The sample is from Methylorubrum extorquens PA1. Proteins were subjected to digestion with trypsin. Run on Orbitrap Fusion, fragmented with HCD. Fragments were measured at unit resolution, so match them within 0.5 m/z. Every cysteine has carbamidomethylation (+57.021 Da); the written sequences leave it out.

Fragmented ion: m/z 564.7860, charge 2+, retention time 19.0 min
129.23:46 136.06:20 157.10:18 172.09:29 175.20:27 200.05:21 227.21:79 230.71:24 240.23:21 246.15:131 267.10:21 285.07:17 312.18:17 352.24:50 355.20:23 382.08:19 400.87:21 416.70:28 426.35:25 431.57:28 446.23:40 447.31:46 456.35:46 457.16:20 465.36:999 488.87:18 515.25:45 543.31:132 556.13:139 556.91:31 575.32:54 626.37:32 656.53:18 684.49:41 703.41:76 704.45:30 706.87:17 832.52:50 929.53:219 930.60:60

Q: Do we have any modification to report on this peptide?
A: Yes. Modification list: carbamylation on the N-terminus.

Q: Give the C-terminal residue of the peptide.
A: Arginine, symbol R.

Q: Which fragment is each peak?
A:
- 175.20: y1 +R
- 246.15: y2 +A
- 446.23: y4 +AE
- 575.32: y5 +E
- 703.41: y6 +K
- 352.24: y6²⁺
- 832.52: y7 +E
- 416.70: y7²⁺
- 929.53: y8 +P
- 465.36: y8²⁺
- 200.05: b2 +(+43.01)-GV
- 426.35: b4 +PE
- 157.10: y1-H2O
- 172.09: a2
- 556.13: p-H2O²⁺
- 704.45: y6 iso1
- 930.60: y8 iso1

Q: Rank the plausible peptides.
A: (+43.01)-GVPEKEAEAR 85%